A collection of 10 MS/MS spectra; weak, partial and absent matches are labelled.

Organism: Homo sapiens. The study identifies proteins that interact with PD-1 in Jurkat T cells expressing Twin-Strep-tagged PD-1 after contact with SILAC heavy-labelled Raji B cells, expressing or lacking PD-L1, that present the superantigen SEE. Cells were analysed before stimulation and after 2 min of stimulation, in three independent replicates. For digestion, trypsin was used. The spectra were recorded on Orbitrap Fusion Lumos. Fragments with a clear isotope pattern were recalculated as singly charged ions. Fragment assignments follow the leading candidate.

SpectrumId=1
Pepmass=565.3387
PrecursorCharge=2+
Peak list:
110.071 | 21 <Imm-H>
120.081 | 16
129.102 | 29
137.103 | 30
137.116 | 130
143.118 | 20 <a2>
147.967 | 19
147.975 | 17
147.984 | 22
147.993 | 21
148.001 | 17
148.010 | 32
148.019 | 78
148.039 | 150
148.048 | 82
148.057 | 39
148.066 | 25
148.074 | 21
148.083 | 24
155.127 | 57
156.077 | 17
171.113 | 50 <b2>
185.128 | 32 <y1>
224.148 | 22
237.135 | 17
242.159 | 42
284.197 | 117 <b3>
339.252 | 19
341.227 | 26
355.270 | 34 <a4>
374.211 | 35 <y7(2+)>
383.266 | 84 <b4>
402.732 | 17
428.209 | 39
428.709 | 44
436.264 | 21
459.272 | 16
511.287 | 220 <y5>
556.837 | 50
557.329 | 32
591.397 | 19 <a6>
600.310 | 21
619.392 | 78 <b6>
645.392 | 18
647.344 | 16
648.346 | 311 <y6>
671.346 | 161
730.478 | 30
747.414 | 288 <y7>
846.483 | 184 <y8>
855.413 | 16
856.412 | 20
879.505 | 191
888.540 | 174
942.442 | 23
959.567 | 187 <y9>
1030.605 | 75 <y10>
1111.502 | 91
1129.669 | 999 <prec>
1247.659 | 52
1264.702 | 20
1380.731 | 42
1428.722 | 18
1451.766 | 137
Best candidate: VALVVHPGTAR(+10) (confidence 99%)
Modified residues: a heavy SILAC label on R11 | Intensity explained: 56% | Organism: Homo sapiens | Observed mass: 1128.663 Da

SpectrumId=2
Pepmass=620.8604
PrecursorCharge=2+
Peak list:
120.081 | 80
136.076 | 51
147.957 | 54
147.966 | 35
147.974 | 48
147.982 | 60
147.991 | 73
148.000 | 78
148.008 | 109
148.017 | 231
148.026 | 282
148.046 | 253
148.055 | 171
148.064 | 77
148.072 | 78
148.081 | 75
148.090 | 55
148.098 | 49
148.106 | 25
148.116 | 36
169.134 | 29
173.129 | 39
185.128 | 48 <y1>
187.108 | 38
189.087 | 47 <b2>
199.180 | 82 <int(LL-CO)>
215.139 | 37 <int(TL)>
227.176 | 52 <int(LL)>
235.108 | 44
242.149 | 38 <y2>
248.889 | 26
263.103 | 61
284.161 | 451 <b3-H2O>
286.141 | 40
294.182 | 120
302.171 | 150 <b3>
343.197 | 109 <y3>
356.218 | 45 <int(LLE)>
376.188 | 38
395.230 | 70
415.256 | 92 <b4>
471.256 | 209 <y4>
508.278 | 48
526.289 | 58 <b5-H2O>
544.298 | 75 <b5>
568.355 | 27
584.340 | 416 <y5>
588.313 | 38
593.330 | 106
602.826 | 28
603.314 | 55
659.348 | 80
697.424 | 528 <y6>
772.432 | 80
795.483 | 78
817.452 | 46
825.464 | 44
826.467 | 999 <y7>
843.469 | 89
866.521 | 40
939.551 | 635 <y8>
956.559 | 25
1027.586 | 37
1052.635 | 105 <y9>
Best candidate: STLLEILQTGR(+10) (confidence 99%)
Modified residues: a heavy SILAC label on R11 | Intensity explained: 56% | Organism: Homo sapiens | Observed mass: 1239.706 Da

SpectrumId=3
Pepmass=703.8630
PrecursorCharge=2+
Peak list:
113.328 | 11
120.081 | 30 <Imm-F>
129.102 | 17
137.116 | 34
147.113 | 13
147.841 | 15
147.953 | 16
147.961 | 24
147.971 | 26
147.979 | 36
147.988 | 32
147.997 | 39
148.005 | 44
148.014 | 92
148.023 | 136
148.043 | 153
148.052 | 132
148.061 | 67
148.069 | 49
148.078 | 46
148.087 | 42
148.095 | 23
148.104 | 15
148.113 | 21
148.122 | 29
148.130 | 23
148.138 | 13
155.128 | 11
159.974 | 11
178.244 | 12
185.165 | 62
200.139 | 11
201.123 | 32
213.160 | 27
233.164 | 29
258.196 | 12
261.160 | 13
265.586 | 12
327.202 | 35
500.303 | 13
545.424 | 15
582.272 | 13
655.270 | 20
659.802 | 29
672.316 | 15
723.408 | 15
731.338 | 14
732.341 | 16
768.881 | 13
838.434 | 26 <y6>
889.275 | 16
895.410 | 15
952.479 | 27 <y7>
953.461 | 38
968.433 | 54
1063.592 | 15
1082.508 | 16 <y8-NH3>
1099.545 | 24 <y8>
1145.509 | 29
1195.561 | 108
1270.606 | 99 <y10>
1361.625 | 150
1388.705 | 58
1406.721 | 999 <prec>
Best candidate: K(+8)GNFNYIEFTR(+10) (confidence 75%); or something else (confidence 25%)
Observed mass: 1405.711 Da

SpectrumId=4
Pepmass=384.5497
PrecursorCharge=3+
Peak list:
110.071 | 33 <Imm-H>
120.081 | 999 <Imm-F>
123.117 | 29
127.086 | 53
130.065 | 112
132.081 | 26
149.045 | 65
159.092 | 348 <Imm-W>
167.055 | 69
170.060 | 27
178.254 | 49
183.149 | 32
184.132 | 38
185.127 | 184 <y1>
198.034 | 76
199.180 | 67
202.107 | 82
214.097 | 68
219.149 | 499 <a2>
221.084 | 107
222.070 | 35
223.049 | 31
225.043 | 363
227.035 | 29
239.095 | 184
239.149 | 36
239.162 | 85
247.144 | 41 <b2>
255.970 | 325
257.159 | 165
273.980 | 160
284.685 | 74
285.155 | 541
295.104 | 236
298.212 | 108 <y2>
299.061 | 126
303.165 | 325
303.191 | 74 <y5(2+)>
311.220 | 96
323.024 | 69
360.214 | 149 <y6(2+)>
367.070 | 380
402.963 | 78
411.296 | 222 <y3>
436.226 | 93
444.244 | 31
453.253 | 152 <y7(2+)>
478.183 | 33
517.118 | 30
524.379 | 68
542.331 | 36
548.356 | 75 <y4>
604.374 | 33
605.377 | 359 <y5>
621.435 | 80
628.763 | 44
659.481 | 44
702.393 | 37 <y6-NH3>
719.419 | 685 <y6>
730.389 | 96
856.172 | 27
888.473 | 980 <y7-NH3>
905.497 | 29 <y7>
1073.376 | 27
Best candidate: FVWNGHLLR(+10) (confidence 99%)
Modified residues: a heavy SILAC label on R9 | Intensity explained: 50% | Organism: Homo sapiens | Observed mass: 1150.627 Da

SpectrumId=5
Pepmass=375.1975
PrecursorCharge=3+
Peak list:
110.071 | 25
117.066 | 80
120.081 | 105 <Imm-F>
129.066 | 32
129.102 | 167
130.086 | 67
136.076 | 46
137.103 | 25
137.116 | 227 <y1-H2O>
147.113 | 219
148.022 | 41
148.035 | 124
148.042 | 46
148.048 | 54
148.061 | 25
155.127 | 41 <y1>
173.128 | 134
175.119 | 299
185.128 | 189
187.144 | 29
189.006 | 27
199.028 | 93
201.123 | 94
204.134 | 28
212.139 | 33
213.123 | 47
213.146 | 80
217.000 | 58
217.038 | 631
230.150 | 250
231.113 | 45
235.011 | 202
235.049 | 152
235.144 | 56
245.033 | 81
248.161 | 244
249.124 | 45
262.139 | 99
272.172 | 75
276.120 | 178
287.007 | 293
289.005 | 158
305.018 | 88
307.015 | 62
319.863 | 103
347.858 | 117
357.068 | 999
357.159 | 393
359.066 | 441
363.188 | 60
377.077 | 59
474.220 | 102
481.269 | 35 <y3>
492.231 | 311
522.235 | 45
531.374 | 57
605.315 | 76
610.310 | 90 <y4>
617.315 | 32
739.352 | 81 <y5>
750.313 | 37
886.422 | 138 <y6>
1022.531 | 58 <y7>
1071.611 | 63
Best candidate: TK(+8)FEEC(cam)R(+10)K(+8) (confidence 85%); or something else (confidence 15%)
Modified residues: a heavy SILAC label on K2, carbamidomethylation on C6, a heavy SILAC label on R7 and a heavy SILAC label on K8 | Intensity explained: 9% | Organism: Homo sapiens | Observed mass: 1122.571 Da

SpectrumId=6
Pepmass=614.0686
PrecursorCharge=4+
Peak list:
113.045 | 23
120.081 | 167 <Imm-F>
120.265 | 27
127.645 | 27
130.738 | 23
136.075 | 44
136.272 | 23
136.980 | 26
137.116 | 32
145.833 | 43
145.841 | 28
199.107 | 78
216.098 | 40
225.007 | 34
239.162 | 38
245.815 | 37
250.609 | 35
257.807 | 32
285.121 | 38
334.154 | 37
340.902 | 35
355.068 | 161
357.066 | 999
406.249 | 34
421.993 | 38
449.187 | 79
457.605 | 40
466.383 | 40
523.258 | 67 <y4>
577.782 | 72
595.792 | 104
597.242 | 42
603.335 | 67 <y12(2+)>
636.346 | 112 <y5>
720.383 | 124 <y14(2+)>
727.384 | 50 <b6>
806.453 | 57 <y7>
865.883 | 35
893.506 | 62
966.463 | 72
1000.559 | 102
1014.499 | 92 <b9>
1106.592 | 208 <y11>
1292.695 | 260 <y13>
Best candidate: K(+8)NFESLSEAFSVASAAAVLSHNR(+10) (confidence 90%)
Modified residues: a heavy SILAC label on K1 and a heavy SILAC label on R23 | Intensity explained: 32% | Organism: Homo sapiens | Observed mass: 2452.245 Da

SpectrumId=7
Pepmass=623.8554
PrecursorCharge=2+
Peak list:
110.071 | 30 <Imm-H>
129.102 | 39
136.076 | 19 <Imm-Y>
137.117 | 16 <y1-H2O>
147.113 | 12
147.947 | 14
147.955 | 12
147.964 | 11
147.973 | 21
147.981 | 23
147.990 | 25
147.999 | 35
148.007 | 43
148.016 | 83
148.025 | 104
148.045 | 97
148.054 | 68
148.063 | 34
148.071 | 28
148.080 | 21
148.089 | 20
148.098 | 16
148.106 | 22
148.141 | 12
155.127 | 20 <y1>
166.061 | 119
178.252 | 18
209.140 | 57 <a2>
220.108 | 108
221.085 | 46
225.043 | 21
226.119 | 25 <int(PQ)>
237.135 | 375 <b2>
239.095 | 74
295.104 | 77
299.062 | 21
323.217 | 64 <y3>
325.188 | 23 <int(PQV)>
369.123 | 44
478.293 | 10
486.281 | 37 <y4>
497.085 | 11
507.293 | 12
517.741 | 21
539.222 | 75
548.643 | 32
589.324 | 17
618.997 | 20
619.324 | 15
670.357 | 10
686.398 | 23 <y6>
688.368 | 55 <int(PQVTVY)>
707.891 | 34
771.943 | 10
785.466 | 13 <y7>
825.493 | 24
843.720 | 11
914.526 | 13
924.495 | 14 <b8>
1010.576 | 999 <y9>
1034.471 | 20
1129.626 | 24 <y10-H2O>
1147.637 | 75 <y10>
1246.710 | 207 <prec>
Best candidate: VHPQVTVYPAK(+8) (confidence 99%)
Modified residues: a heavy SILAC label on K11 | Intensity explained: 56% | Organism: Homo sapiens | Observed mass: 1245.696 Da

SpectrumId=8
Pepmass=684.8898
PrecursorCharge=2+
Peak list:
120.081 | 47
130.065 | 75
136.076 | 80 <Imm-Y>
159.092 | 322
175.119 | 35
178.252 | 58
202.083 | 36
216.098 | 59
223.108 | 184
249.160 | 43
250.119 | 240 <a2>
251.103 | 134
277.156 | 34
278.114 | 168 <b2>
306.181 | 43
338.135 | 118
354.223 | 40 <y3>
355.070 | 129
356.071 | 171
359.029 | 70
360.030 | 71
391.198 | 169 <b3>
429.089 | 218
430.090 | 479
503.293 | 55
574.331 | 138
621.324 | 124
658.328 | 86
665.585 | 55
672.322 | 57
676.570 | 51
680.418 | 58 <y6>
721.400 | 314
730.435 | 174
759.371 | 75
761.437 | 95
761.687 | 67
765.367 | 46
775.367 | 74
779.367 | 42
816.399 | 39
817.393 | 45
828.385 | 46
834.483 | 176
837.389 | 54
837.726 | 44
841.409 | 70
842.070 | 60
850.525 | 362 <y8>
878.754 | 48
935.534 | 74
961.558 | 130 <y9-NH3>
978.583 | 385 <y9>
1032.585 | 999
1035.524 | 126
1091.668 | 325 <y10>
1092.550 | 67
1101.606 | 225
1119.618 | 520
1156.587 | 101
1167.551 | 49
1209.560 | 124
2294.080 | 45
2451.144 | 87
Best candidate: NYIQGINLVQAK(+8) (confidence 85%); or something else (confidence 15%)
Modified residues: a heavy SILAC label on K12 | Intensity explained: 22% | Organism: Homo sapiens | Observed mass: 1367.765 Da

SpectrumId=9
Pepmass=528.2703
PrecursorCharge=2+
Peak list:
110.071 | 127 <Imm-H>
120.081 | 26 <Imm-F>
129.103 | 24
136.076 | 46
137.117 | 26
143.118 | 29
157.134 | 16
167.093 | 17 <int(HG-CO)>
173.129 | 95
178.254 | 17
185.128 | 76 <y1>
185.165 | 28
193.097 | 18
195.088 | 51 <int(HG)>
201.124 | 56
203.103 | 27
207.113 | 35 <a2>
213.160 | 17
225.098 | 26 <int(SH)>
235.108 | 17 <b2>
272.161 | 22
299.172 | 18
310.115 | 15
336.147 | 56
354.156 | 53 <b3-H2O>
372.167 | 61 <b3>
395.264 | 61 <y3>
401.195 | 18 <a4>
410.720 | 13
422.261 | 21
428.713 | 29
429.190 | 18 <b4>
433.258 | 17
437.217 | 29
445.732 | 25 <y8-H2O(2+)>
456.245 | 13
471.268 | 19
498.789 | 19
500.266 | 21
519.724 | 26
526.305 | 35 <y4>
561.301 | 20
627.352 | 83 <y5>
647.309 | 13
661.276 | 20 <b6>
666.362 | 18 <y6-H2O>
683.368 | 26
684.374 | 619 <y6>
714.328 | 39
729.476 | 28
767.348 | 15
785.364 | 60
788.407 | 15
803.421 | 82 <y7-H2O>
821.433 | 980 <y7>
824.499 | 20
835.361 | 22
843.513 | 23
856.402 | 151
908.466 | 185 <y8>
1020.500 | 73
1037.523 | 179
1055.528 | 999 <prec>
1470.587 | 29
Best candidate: FSHGTMPLR(+10) (confidence 99%)
Modified residues: a heavy SILAC label on R9 | Intensity explained: 72% | Organism: Homo sapiens | Observed mass: 1054.526 Da

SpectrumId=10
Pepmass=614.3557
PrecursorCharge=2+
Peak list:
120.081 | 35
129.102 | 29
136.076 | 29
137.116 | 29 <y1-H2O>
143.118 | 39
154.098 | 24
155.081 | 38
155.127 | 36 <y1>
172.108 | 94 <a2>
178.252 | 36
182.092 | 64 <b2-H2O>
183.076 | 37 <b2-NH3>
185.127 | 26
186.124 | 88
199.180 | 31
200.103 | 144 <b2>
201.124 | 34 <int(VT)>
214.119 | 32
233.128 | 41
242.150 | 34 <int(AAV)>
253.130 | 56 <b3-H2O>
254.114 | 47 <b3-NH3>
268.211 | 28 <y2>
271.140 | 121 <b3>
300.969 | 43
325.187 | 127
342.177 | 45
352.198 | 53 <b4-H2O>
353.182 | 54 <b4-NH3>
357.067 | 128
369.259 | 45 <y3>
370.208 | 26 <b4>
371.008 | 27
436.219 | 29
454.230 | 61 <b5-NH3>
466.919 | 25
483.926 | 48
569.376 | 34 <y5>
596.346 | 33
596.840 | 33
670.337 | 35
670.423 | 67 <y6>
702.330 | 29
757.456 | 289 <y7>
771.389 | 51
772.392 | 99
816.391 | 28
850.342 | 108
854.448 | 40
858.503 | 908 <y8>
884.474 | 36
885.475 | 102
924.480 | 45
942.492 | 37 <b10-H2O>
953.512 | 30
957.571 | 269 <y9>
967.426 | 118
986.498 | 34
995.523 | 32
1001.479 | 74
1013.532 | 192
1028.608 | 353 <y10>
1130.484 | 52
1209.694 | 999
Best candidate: QAAVTSTSLTIK(+8) (confidence 99%)
Modified residues: a heavy SILAC label on K12 | Intensity explained: 49% | Organism: Homo sapiens | Observed mass: 1226.697 Da